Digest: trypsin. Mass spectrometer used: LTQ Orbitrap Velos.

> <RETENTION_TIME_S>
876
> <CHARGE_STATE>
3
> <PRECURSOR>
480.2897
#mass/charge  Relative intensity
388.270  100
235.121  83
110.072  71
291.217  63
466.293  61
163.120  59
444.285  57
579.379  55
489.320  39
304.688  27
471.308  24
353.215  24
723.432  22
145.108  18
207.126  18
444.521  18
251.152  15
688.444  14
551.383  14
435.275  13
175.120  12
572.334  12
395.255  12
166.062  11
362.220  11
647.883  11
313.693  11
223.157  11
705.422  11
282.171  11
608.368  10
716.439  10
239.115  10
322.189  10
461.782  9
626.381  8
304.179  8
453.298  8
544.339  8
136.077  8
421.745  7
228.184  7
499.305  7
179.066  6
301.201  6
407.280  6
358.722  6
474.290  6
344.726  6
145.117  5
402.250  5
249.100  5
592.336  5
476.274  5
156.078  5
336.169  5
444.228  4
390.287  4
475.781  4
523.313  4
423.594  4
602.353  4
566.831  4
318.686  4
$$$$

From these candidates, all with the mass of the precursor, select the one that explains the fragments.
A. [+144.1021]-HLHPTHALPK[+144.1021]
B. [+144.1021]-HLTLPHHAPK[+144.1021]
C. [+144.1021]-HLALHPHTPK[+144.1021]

[+144.1021]-HLALHPHTPK[+144.1021], choice C. Series b and y, matched ions: 4 for A, 4 for B and 14 for C.

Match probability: 0.99
Peak identities: imm H at 110.07, internal-HP-CO at 207.13, internal-LH-CO at 223.16, internal-HP at 235.12, internal-HT at 239.12, internal-LH at 251.15, b1+ at 282.17, y1+ at 291.22, y4-H2O++ at 304.69, y4++ at 313.69, internal-ALH at 322.19, internal-PHT at 336.17, y5-H2O++ at 353.22, b5++ at 358.72, y5++ at 362.22, y2+ at 388.27, b2+ at 395.26, y6-H2O++ at 421.75, internal-LALH at 435.28, b3+ at 466.29, y3-H2O+ at 471.31, precursor-H2O+++ at 474.29, b7++ at 475.78, y3+ at 489.32, a4+ at 551.38, b4+ at 579.38, y4-H2O+ at 608.37, y4+ at 626.38, a5+ at 688.44, y5-H2O+ at 705.42, b5+ at 716.44, y5+ at 723.43